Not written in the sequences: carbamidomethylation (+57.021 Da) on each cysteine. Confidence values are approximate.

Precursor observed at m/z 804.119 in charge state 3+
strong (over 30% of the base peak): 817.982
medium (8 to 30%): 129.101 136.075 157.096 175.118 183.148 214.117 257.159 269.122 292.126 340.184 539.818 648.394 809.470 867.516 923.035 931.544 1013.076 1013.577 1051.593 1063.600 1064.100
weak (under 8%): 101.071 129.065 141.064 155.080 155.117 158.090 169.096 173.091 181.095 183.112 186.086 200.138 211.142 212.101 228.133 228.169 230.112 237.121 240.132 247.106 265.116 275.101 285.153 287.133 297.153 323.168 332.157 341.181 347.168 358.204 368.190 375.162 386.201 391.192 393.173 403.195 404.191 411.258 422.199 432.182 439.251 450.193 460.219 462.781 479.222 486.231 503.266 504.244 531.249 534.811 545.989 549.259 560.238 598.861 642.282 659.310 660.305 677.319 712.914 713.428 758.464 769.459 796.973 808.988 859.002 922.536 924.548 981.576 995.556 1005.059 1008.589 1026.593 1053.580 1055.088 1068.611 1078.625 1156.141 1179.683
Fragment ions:
ion	m/z
y1 +R	175.118
y10	1068.611
y10^2	534.811
y11^2 +K	598.861
y12^2 +V	648.394
y13^2 +E	712.914
y14^2 +I	769.459
y15^2 +P	817.982
y16^2 +V	867.516
y17^2 +Q	931.544
y18^2 +Y	1013.076
y19^2 +T	1063.600
y22^2 +GGA	1156.141
b2 +VG	157.096
b3 +G	214.117
b4 +A	285.153
b5 +T	386.201
b6 +Y	549.259
b7 +Q	677.319
y1-17	158.090
y10-17	1051.593
y11-17	1179.683
y15-17^2	809.470
y16-17^2	859.002
y17-18^2	922.536
y17-17^2	923.035
y19-17^2	1055.088
b5-18	368.190
b6-18	531.249
b7-18	659.310
a2	129.101
a4	257.159
a5	358.204
GA internal	129.065
PG internal	155.080
AT internal	173.091
PI-28 internal	183.148
AN internal	186.086
QV-28 internal	200.138
PI internal	211.142
GAT-18 internal	212.101
QV internal	228.133
VK internal	228.169
GAT internal	230.112
TY-28 internal	237.121
TY-18 internal	247.106
TY internal	265.116
ANT-18 internal	269.122
ANT internal	287.133
YQ internal	292.126
PIE internal	340.184
TYQ-18 internal	375.162
YQV internal	391.192
TYQ internal	393.173
VPIE internal	439.251
Q immonium	101.071
Y immonium	136.075
y18^2+i	1013.577
y19^2+i	1064.100
Assignment: VGGATYQVPIEVKPGRANTLALR
P(correct): 0.99
Chemical formula: C107H180N32O31
Matched intensity: 82%
Bonds covered: 14 of 22
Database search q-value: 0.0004
Protein: Small ribosomal subunit protein uS7 (rspG, Q9L0K4)
Protein positions: 80-102
Taxon: Streptomyces coelicolor
Observed mass: 2409.335 Da
Order not fixed by the main ion series: P14-L22

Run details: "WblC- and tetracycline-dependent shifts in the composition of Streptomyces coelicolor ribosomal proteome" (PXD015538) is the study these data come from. Sample from Streptomyces coelicolor A3(2). Recorded for this sample: strain: A3(2); material: 70S ribosome fraction; genotype: wblC deletion mutant; treatment: tetracycline; dose: 0.25 µg/ml; time: 2 h. The protease here was trypsin. Peptides were fragmented with HCD and the spectra were recorded on Q Exactive.